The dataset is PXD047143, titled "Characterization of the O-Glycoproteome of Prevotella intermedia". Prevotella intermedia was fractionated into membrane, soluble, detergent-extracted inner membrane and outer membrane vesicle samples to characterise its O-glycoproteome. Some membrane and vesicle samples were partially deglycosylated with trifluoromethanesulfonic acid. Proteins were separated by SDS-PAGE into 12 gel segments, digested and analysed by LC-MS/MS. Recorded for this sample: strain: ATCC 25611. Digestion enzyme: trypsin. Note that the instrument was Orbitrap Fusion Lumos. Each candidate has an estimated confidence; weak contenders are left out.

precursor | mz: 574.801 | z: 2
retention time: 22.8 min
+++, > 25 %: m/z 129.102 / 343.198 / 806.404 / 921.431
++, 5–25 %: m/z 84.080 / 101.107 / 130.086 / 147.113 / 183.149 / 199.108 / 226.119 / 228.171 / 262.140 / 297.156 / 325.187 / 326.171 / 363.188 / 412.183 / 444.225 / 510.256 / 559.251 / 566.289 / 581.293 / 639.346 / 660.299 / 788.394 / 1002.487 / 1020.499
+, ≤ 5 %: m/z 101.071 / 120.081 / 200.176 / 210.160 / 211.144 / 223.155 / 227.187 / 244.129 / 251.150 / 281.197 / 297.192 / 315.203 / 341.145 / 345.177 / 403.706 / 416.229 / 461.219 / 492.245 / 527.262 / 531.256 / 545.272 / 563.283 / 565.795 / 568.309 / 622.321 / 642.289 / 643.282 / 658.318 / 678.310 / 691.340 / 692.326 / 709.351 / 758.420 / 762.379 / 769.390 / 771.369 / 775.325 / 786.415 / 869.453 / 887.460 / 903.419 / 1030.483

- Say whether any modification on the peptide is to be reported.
  No.

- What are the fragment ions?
  84.080 -> K-NH3 immonium | 101.071 -> Q immonium | 101.107 -> a1+ | 120.081 -> F immonium | 129.102 -> y1-H2O+ | 130.086 -> y1-NH3+ | 147.113 -> y1+ | 200.176 -> a2+ | 210.160 -> b2-H2O+ | 211.144 -> b2-NH3+ | 226.119 -> int. PQ | 228.171 -> b2+ | 244.129 -> y2-H2O+ | 262.140 -> y2+ | 297.156 -> int. PQA | 315.203 -> a3+ | 325.187 -> b3-H2O+ | 326.171 -> b3-NH3+ | 341.145 -> int. DPQ | 343.198 -> b3+ | 345.177 -> y3-H2O+ | 363.188 -> y3+ | 403.706 -> y7++ | 412.183 -> int. DPQA | 444.225 -> int. PQAF | 461.219 -> y8++ | 492.245 -> y4-H2O+ | 510.256 -> y4+ | 545.272 -> int. PQAFT | 563.283 -> y5-H2O+ | 565.795 -> p-H2O++ | 566.289 -> p-NH3++ | 568.309 -> b5+ | 581.293 -> y5+ | 622.321 -> b6-NH3+ | 639.346 -> b6+ | 660.299 -> int. PQAFTD | 691.340 -> y6-H2O+ | 692.326 -> y6-NH3+ | 709.351 -> y6+ | 758.420 -> a7+ | 769.390 -> b7-NH3+ | 786.415 -> b7+ | 788.394 -> y7-H2O+ | 806.404 -> y7+ | 869.453 -> b8-H2O+ | 887.460 -> b8+ | 903.419 -> y8-H2O+ | 921.431 -> y8+ | 1002.487 -> b9+ | 1020.499 -> y9+

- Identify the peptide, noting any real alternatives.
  {"KVDPQAFTDK": "confident, 99%"}

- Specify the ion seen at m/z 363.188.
  The ion observed at m/z 363.188 is y3+. It represents the last 3 residues (TDK), charge 1+.

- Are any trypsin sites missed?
  Missed sites: 1, after K1.

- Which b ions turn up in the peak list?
  b2, b3, b5, b6, b7, b8 and b9.